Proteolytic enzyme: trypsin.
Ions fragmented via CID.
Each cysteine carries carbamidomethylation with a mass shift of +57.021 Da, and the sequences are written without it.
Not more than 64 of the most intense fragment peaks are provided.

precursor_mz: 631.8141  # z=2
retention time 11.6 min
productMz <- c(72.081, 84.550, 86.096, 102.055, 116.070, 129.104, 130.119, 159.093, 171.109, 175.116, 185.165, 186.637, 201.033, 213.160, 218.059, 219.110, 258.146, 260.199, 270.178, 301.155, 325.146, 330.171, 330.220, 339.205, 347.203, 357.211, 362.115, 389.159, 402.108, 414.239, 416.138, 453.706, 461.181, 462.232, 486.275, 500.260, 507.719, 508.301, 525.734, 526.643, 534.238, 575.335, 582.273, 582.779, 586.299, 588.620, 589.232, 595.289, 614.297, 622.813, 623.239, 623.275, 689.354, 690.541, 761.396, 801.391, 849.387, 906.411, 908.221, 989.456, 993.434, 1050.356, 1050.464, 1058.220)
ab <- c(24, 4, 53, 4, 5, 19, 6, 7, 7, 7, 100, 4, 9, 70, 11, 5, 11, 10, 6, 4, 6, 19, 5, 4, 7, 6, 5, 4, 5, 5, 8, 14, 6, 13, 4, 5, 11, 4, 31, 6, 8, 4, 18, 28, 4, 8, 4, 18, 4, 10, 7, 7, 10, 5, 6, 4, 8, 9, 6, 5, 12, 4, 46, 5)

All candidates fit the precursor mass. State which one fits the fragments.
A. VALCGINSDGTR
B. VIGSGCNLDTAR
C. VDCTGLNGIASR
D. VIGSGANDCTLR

B. Per candidate, the matched b and y ions number 3 for A, 16 for B, 2 for C and 12 for D.

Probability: 99%
Assignments: imm V at 72.081, imm L/I at 86.096, y1 at 175.116, a2 at 185.165, b2 at 213.160, internal GC at 218.059, internal IGS at 258.146, b3 at 270.178, y3-NH3 at 330.171, b4-H2O at 339.205, y3 at 347.203, b4 at 357.211, internal GSGC at 362.115, b5 at 414.239, y8 2+ at 453.706, y4 at 462.232, y10 2+ at 525.734, y11 2+ at 582.273, p-H2O 2+ at 622.813, y6 at 689.354, b8 at 801.391, y7 at 849.387, y8 at 906.411, y9 at 993.434, y10 at 1050.464